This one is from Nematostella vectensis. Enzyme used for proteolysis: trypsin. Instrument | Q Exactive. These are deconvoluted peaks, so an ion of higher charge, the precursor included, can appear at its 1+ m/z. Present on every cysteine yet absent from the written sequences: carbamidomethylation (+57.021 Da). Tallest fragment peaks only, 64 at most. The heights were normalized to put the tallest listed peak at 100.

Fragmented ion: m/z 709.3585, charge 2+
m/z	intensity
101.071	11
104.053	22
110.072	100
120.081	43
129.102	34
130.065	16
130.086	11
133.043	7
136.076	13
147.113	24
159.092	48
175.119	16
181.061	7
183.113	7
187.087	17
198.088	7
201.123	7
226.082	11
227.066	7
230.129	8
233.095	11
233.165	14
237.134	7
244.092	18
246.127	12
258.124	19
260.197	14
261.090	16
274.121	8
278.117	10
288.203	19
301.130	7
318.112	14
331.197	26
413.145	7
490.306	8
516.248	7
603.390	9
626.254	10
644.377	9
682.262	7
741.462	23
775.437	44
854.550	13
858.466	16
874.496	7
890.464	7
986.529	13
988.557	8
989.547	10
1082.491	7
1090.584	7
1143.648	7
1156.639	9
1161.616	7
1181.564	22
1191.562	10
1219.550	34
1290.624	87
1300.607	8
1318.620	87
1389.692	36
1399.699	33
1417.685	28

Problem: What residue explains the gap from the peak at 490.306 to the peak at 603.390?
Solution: The interval measures 113.084 and matches leucine or isoleucine (L/I), residue mass 113.084.

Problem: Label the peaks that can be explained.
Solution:
y1 147.113
y2 260.197
y4 490.306
y5 603.390
y7 775.437
y9 988.557
b2 244.092
y1-H2O 129.102
y1-NH3 130.086
b2-H2O 226.082
b2-NH3 227.066
b3-NH3 413.145
b5-NH3 626.254
a1 101.071
imm(M) 104.053
imm(W) 159.092

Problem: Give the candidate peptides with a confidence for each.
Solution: QDWNVGDIMVIK
Certainty: near certain, 99%